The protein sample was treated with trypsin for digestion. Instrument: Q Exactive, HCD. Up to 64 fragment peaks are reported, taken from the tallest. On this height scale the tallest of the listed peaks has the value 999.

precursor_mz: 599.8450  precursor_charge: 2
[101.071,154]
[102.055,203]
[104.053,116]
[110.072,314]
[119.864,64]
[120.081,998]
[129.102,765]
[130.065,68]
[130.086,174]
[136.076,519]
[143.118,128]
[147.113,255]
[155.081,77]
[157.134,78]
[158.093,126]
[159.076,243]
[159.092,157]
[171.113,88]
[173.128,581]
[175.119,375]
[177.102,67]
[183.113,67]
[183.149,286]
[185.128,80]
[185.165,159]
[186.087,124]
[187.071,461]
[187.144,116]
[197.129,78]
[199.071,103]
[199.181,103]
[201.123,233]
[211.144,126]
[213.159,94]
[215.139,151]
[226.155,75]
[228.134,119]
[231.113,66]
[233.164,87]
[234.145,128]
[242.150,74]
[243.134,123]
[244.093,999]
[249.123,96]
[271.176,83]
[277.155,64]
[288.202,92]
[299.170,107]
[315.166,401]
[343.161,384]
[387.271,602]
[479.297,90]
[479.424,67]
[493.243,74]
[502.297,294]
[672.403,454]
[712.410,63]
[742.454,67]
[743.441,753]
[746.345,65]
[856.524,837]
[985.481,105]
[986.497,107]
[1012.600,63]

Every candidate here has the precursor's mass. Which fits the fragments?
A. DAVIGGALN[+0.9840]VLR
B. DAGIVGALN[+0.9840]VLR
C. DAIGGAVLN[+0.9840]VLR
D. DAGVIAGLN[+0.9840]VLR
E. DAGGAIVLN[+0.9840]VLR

D = DAGVIAGLN[+0.9840]VLR.

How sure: 99%
Peak annotations: 143.12 [int. GL-CO]; 157.13 [int. IA-CO]; 158.09 [y1-NH3]; 159.08 [a2]; 171.11 [int. GL]; 175.12 [y1]; 185.13 [int. IA]; 185.17 [int. VI-CO]; 187.07 [b2]; 213.16 [int. VI]; 228.13 [int. AGV]; 242.15 [int. IAG]; 244.09 [b3]; 271.18 [y2-NH3]; 288.20 [y2]; 315.17 [a4]; 343.16 [b4]; 387.27 [y3]; 502.30 [y4]; 672.40 [y6]; 743.44 [y7]; 856.52 [y8]